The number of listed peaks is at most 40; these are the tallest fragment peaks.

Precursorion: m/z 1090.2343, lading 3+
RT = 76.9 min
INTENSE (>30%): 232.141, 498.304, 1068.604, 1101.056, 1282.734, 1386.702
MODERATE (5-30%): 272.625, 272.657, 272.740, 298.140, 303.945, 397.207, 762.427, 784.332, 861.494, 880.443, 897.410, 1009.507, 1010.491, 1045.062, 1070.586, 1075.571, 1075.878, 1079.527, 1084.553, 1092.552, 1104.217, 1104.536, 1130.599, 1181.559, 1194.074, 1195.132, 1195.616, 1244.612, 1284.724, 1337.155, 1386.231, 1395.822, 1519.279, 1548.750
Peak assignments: 232.141 is y2, 880.443 is y8, 1009.507 is y9, 1181.559 is y11, 1101.056 is y20^2, 1194.074 is y22^2, 1244.612 is y23^2, 1386.231 is y26^2, 498.304 is b4, 1068.604 is b10, 1130.599 is b21^2, 1195.132 is b22^2, 1519.279 is b28^2, 1092.552 is y20-17^2, 1084.553 is parent-17^3
Leading candidate: LRLDVAITGEPPPTATWLRGDEVFTATEGR (0.90)
Chemical formula: C145H230N40O46
Theoretical neutral mass: 3267.6888 Da
Error: -2.4 ppm
Matched intensity: 52%
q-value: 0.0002
Source protein: Myosin-binding protein C, fast-type (Mybpc2, Q5XKE0)
Protein positions: 557-586
Protein's organism: Mus musculus

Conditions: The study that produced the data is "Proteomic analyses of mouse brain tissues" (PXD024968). Origin (species): Mus musculus. Digest: trypsin. The instrument was Q Exactive HF, and the fragmentation method was HCD.